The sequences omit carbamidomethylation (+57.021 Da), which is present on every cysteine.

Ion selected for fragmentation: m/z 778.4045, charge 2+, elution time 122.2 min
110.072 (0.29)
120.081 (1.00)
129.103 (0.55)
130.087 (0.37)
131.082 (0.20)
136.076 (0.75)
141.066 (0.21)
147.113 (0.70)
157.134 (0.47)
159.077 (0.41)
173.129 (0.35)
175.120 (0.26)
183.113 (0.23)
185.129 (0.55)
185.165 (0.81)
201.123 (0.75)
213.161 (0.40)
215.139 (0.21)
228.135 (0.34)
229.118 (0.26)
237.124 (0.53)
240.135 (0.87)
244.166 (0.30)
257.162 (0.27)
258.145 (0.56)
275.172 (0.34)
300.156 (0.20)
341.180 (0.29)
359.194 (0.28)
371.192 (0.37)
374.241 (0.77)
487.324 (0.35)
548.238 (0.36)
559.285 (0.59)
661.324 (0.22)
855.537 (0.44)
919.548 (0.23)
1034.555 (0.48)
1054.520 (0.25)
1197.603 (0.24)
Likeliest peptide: GTVTYDGDFLIVQK
How sure: almost certain
Modifications: none
Molecular formula: C71H110N16O23
Matched intensity: 66%
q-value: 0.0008
Precursor neutral mass: 1554.794 Da
Marked peaks: F immonium at 120.081, b3-H2O at 240.135, internal IV-CO at 185.165, y3 at 374.241, Y immonium at 136.076, internal TV at 201.123, y1 at 147.113, b3 at 258.145, y1-H2O at 129.103, y9 at 1034.555, b2 at 159.077, internal IV at 213.161, y1-NH3 at 130.087, y4 at 487.324, internal TV-CO at 173.129, y2 at 275.172, internal VQ at 228.135, b4-H2O at 341.180, b4 at 359.194, y2-H2O at 257.162, internal TV-H2O at 183.113, b2-H2O at 141.066, a2 at 131.082

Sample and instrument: Species listed for the study: Caenorhabditis elegans and Homo sapiens. The study examines how metazoan cells clear proteins made by stop codon readthrough into the 3′UTR, involving the BAG6 chaperone complex and the ribosome collision sensor GCN1. Proteomics covers affinity pull-downs (GFP-Trap interactome and mRNA pull-down of a YFP reporter) from C. elegans and samples from human HEK293 cells. Enzyme used for proteolysis: trypsin. The instrument was Q Exactive HF, and the fragmentation method was HCD.